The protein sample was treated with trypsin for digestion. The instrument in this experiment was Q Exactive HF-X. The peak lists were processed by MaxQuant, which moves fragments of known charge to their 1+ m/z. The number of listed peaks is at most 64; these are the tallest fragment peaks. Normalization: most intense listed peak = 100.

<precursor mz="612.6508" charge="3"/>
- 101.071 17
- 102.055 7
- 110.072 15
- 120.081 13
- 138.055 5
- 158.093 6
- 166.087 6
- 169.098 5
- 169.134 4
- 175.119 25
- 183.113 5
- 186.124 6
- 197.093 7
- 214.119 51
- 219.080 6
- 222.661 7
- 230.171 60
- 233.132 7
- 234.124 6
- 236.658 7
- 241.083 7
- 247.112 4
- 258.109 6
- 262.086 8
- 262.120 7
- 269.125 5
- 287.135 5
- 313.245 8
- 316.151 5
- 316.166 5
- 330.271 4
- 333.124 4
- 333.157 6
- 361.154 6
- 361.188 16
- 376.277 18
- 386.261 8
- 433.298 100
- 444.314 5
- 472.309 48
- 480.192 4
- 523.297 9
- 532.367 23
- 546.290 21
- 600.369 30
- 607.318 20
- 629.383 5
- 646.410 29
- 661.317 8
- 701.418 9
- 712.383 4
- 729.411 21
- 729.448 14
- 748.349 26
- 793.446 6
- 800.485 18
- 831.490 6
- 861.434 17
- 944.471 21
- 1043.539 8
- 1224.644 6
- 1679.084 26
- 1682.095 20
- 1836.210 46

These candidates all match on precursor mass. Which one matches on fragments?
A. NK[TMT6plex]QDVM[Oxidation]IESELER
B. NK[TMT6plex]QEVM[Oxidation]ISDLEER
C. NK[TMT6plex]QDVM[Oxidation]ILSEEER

Answer: B

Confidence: high
Fragment annotation: cleaved tag 230.171, b2 472.309, b3 600.369, y6 748.349, y1 175.119, y8-CH4SO 944.471, b4 729.411, y4 546.290, y7 861.434, immonium Q 101.071, a4 701.418, y9-CH4SO 1043.539, y5 661.317, immonium E 102.055, b2 2+ 236.658, y1-NH3 158.093, a2 444.314, int(ISD) 316.151, y2-NH3 287.135, b4-NH3 712.383